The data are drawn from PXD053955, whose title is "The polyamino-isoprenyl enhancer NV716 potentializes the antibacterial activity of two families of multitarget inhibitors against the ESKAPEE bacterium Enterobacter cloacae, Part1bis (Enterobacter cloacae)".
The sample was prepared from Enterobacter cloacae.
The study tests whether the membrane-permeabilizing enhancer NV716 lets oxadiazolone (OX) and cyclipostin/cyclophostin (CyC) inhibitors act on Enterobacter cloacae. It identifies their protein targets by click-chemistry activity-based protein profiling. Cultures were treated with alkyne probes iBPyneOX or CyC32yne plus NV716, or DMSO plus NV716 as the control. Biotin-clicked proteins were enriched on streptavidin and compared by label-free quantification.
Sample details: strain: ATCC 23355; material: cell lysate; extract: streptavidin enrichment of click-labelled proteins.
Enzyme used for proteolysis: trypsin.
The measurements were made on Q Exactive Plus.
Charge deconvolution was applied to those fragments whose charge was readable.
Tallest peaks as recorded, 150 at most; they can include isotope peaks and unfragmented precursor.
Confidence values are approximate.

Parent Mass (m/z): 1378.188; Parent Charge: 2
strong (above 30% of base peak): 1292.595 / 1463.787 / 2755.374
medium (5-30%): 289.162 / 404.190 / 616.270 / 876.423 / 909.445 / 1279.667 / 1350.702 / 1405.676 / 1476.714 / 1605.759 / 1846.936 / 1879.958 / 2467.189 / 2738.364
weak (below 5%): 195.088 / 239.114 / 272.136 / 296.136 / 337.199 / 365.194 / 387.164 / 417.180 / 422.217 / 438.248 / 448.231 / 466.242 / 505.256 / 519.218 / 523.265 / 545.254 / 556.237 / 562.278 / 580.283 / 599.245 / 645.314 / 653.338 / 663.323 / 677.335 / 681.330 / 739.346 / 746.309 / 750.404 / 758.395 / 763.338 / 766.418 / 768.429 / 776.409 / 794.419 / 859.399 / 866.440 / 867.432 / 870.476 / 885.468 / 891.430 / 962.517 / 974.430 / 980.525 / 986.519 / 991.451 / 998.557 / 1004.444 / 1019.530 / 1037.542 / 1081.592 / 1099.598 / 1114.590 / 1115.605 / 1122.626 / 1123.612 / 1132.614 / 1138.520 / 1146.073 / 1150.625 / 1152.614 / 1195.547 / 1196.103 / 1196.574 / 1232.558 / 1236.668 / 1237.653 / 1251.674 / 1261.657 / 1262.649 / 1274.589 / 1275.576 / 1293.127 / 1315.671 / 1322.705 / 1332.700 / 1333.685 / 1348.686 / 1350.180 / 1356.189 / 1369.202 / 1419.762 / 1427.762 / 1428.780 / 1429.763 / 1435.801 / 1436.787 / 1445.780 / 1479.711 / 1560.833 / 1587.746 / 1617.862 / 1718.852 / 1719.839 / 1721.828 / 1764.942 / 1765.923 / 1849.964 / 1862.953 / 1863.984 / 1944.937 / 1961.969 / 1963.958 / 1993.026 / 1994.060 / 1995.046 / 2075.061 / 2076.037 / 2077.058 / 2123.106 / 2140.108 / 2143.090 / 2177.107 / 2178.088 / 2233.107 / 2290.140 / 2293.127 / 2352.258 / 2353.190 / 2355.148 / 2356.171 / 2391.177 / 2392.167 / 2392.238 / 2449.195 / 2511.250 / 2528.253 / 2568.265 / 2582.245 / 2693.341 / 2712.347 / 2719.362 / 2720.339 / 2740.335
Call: GLGHTGGTLDKLEAIPGFDIFPDDNR
Confidence: 99%
Observed mass: 2754.361 Da; Residues whose order the peaks leave open: G1-L2, N25-R26
Matched peaks: 195.088 [int. GH], 239.114 [int. HT], 272.136 [y2-NH3], 289.162 [y2], 296.136 [int. GHT], 337.199 [a4], 365.194 [b4], 387.164 [y3-NH3], 404.190 [y3], 417.180 [int. PGFD], 438.248 [a5], 448.231 [b5-H2O], 466.242 [b5], 505.256 [b6-H2O], 519.218 [y4], 523.265 [b6], 562.278 [b7-H2O], 580.283 [b7], 599.245 [y5-NH3], 616.270 [y5], 653.338 [a8], 663.323 [b8-H2O], 677.335 [int. PGFDIF], 681.330 [b8], 746.309 [y6-NH3], 763.338 [y6], 766.418 [a9], 776.409 [b9-H2O], 794.419 [b9], 859.399 [y7-NH3], 876.423 [y7], 891.430 [b10-H2O], 909.445 [b10], 974.430 [y8-NH3], 991.451 [y8], 1019.530 [b11-H2O], 1037.542 [b11], 1122.626 [a12], 1132.614 [b12-H2O], 1138.520 [y9], 1150.625 [b12], 1195.547 [y10], 1196.103 [y22²⁺], 1251.674 [a13], 1261.657 [b13-H2O], 1262.649 [b13-NH3], 1274.589 [y11-H2O], 1275.576 [y11-NH3], 1279.667 [b13], 1292.595 [y11], 1293.127 [y24²⁺], 1322.705 [a14], 1332.700 [b14-H2O], 1333.685 [b14-NH3], 1350.702 [b14], 1405.676 [y12], 1435.801 [a15], 1445.780 [b15-H2O], 1463.787 [b15], 1476.714 [y13], 1560.833 [b16], 1587.746 [y14-H2O], 1605.759 [y14], 1617.862 [b17], 1718.852 [y15], 1764.942 [b18], 1846.936 [y16], 1879.958 [b19], 1944.937 [y17-NH3], 1961.969 [y17], 1993.026 [b20], 2075.061 [y18], 2140.108 [b21], 2233.107 [y20], 2290.140 [y21], 2391.177 [y22], 2449.195 [b24-H2O], 2528.253 [y23], 2755.374 [precursor]